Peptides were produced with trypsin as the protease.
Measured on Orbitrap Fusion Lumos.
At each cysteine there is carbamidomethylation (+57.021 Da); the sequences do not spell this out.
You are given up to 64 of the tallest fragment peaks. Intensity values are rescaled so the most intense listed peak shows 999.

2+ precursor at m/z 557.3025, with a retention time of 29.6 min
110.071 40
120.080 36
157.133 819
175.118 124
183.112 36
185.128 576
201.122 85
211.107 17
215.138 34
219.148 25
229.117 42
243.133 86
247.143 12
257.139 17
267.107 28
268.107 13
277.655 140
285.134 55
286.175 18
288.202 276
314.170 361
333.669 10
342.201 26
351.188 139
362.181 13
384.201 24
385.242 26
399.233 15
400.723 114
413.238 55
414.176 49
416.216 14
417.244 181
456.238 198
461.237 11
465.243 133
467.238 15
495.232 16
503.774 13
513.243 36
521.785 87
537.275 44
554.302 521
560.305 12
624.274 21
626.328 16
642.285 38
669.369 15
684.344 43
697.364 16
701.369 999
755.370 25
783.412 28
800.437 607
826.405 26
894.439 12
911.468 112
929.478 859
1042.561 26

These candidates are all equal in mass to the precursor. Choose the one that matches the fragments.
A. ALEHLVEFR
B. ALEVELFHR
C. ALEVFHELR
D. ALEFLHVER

Option C: ALEVFHELR. Compare the matched b and y ions: 9 for A, 12 for B, 19 for C and 10 for D.

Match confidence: almost certain
Ions assigned:
- 701.369: y5
- 929.478: y7
- 157.133: a2
- 800.437: y6
- 185.128: b2
- 554.302: y4
- 314.170: b3
- 288.202: y2
- 456.238: y7-H2O^2
- 417.244: y3
- 277.655: y4^2
- 351.188: y5^2
- 465.243: y7^2
- 175.118: y1
- 400.723: y6^2
- 911.468: y7-H2O
- 521.785: y8^2
- 243.133: LE internal
- 201.122: EV-CO internal
- 285.134: FH internal
- 413.238: b4
- 414.176: FHE internal
- 537.275: y4-NH3
- 684.344: y5-NH3
- 229.117: EV internal
- 110.071: imm(H)
- 120.080: imm(F)
- 513.243: EVFH internal
- 215.138: LE-CO internal
- 783.412: y6-NH3
- 267.107: HE internal
- 826.405: b7
- 342.201: LEV internal
- 385.242: a4
- 1042.561: y8
- 219.148: VF-CO internal
- 384.201: VFH internal
- 286.175: a3
- 211.107: EV-H2O internal
- 257.139: FH-CO internal
- 697.364: b6
- 399.233: y3-H2O
- 669.369: a6
- 560.305: b5
- 247.143: VF internal